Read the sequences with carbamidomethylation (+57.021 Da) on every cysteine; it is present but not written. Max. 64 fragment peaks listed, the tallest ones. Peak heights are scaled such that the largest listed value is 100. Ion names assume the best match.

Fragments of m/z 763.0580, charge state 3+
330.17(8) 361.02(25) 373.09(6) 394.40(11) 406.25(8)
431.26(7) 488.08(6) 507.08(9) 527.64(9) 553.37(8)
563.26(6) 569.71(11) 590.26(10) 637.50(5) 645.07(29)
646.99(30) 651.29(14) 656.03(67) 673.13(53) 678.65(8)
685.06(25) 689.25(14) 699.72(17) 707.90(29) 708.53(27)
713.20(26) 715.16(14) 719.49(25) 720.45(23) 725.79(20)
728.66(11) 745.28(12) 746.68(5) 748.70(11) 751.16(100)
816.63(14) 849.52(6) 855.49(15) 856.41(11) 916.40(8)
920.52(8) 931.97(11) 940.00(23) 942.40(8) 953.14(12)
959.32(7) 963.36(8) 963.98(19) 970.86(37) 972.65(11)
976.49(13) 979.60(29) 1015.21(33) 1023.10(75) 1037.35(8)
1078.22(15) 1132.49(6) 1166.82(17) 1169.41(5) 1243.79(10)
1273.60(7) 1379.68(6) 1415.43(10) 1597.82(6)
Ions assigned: y3 +TIK = 361.02, y5 +YL = 637.50, y7 +FA = 855.49, y8 +S = 942.40, y18^2+ = 979.60, y19^2+ +S = 1023.10, b3 +[Acetyl]-AES = 330.17, b9 = 916.40, b13^2+ = 673.13, b18^2+ = 963.98, b14-H2O^2+ = 707.90, b6 or b12^2+ = 645.07, y6 or b14-NH3^2+ = 708.53, y18-H2O^2+ or y18-NH3^2+ = 970.86
Potential peptides:
1. [Acetyl]-AESPAFLSAKDEGSFAYLTIK (secure)
Modifications: acetylation on the N-terminus
Elemental formula: C105H159N23O34
Monoisotopic mass: 2286.1420 Da
Precursor mass error: +4.5 ppm
Explained intensity: 32%
Bond coverage: 7 of 20
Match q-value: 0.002
Residues the ladder does not order: A1-E2, P4-A9, K10-G13, F15-A16, Y17-L18, T19-K21

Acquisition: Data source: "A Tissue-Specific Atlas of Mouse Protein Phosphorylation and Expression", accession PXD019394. Source species: Mus musculus. Proteolysis was carried out with trypsin. Mass spectrometer: LTQ Orbitrap. Fragmentation method: CID. Fragments were measured at unit resolution, so match them within 0.5 m/z.